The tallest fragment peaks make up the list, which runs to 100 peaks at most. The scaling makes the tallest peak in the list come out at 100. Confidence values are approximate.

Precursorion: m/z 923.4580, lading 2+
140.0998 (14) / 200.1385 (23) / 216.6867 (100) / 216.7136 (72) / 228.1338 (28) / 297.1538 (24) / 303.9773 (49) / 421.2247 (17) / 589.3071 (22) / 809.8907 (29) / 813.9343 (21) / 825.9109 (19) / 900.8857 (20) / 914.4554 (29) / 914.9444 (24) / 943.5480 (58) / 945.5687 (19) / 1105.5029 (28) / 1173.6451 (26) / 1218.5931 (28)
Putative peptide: NLSLEAIQLC[Carbamidomethyl]DRDGNK - probable
PTMs: carbamidomethylation on C10; Chemical formula: C75H128N24O28S; Error: -2.0 ppm; Bond coverage: 4 of 15; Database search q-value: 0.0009; Species: Bos taurus; Measured neutral mass: 1844.901 Da
Identified fragments: a2 at 200.1385, b2 at 228.1338, b3-H2O at 297.1538, y5 at 589.3071, y14^2+ at 809.8907, prec-H2O^2+ at 914.4554, prec-NH3^2+ at 914.9444, y9 at 1105.5029, y10 at 1218.5931

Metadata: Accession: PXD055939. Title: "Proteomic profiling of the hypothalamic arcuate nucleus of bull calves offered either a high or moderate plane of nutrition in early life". The sample was prepared from Bos taurus. Conditions of this sample: material: hypothalamic arcuate nucleus. Digestion: trypsin. Mass spectrometer Q Exactive HF, fragmentation HCD.